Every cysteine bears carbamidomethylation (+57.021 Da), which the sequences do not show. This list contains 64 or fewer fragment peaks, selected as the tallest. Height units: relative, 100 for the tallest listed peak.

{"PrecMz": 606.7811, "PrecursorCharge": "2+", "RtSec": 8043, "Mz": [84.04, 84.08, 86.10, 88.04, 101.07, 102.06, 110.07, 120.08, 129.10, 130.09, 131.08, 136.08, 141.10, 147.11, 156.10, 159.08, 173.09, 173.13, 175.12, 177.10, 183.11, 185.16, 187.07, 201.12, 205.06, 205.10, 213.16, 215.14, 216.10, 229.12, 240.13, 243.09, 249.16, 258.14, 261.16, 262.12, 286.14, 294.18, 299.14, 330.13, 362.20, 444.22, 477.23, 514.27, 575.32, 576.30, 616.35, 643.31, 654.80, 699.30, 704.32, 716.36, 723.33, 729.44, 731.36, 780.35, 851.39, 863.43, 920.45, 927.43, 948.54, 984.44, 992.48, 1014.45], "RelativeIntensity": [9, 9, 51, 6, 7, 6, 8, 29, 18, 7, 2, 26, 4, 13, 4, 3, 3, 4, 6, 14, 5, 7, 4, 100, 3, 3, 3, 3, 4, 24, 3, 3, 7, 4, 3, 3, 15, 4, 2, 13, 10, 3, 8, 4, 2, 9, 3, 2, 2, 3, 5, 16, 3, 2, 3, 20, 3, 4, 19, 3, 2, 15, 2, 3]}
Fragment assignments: 84.04 -> imm. Q-NH3, 84.08 -> imm. K-NH3, 86.10 -> imm. L/I, 88.04 -> a1, 101.07 -> imm. Q, 120.08 -> imm. F, 129.10 -> y1-H2O, 130.09 -> y1-NH3, 147.11 -> y1, 177.10 -> int. GF-CO, 201.12 -> a2, 205.06 -> int. GM[+15.9949], 205.10 -> int. GF, 216.10 -> int. SQ, 229.12 -> b2, 258.14 -> a3, 262.12 -> int. GFG, 286.14 -> b3, 362.20 -> y3, 477.23 -> y4, 576.30 -> y5, 716.36 -> y7-CH4SO, 723.33 -> y6, 780.35 -> y7, 863.43 -> y8-CH4SO, 920.45 -> y9-CH4SO, 927.43 -> y8, 984.44 -> y9
Proposed peptides:
* DIGFGM[+15.9949]VDSQK 99%
PTMs: oxidation on M6
Error: -1.3 ppm
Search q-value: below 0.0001
From protein: Calsequestrin (casq2, Q6DI16)

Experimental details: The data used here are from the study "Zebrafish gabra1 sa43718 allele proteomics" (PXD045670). The material is from Danio rerio. Sample conditions: material: whole brain homogenate. The enzyme used for digestion was trypsin. These spectra were measured on Q Exactive.